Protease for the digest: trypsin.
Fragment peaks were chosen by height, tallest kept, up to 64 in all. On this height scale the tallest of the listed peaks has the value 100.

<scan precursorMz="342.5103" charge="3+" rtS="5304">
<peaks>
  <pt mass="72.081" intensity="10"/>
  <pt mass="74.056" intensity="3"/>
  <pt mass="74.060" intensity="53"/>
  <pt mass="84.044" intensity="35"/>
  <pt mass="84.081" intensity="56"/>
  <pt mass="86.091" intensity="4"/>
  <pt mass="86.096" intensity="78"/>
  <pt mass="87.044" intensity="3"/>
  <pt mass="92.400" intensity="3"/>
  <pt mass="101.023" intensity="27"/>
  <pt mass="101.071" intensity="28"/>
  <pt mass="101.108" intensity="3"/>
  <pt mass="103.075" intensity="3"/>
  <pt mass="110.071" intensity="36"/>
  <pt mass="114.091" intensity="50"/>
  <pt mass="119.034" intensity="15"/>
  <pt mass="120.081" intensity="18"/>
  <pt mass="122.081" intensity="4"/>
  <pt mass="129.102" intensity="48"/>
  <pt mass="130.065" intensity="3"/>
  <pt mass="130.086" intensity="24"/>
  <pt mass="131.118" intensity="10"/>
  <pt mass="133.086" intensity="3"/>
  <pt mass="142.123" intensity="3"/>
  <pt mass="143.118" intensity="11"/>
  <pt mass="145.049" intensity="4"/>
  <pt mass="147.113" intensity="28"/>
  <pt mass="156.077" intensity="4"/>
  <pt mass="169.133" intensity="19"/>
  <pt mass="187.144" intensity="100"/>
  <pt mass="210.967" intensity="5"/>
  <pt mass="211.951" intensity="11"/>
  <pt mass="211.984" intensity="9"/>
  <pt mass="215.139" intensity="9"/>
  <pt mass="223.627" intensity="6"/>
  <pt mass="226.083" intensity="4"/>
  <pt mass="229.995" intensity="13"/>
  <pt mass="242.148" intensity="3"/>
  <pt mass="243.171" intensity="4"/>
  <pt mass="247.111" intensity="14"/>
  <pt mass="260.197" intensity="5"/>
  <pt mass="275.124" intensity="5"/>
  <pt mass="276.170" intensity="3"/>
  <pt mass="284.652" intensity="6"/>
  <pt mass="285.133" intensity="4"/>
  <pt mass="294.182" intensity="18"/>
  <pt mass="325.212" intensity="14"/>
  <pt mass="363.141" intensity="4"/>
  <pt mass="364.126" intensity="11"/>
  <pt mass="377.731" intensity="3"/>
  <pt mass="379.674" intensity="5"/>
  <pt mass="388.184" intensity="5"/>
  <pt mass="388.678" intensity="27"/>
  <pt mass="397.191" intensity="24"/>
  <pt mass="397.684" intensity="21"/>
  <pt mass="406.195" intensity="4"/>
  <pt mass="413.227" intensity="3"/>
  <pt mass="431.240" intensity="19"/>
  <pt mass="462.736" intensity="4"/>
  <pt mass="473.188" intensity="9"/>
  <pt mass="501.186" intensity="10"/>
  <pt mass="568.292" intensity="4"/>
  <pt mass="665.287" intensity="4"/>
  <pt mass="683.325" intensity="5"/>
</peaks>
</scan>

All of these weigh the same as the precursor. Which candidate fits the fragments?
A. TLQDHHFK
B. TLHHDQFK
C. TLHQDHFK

Candidate A.

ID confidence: near certain, 99%
Peak labels:
y1(2+) 74.060
imm. Q-NH3 84.044
imm. K-NH3 84.081
imm. L/I 86.096
imm. Q 101.071
imm. K 101.108
imm. H 110.071
imm. F 120.081
y1-H2O 129.102
y1-NH3 130.086
y1 147.113
a2 187.144
b2 215.139
internal LQ 242.148
internal HH 275.124
y2-H2O 276.170
y4(2+) 284.652
internal HF 285.133
y2 294.182
y6-H2O(2+) 397.191
y6-NH3(2+) 397.684
y6(2+) 406.195
y3-H2O 413.227
y3 431.240
y7(2+) 462.736
y4 568.292
y5 683.325